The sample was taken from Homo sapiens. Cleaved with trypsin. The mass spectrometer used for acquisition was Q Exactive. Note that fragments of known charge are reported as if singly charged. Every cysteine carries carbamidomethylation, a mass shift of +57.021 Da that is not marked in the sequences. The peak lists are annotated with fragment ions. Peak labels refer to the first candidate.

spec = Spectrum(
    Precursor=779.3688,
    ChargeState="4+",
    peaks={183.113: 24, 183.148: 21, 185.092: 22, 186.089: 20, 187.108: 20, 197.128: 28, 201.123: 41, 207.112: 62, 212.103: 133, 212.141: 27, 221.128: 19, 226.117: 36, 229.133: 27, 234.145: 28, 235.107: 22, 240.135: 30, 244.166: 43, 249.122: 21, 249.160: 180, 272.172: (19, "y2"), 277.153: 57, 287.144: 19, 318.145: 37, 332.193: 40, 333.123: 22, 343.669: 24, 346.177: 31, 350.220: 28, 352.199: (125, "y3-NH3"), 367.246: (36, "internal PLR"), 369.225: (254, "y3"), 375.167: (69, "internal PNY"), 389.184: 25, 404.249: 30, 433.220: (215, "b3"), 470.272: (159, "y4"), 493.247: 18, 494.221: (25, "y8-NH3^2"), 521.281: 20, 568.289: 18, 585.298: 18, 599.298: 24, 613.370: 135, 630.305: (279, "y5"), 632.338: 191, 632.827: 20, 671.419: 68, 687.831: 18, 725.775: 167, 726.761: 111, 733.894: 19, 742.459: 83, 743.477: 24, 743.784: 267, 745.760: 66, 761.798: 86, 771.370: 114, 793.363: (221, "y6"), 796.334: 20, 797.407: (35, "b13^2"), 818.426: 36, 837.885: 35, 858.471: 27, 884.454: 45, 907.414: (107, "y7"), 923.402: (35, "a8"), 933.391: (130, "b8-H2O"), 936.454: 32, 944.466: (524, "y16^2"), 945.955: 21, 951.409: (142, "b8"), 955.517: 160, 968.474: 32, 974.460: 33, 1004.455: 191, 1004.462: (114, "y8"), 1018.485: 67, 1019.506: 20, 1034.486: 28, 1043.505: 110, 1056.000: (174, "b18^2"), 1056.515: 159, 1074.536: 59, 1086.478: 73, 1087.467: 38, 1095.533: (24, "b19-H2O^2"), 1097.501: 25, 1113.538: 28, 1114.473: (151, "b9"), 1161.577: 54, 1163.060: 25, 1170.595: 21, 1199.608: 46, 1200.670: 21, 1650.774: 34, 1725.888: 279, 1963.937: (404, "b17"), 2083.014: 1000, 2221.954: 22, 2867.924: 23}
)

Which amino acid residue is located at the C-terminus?
Arginine, symbol R.

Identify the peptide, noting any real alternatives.
RFEPCSSSYLPLRPSEGFPNYCTPPR (99%)

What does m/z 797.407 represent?
m/z 797.407 represents b13^2, namely the first 13 residues (RFEPCSSSYLPLR), charge 2+.

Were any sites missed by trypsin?
After R1; 1 in total.

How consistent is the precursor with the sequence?
The calculated m/z is 779.3695, so the error is -0.9 ppm.

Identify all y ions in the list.
y2, y3, y4, y5, y6, y7, y8 and y16.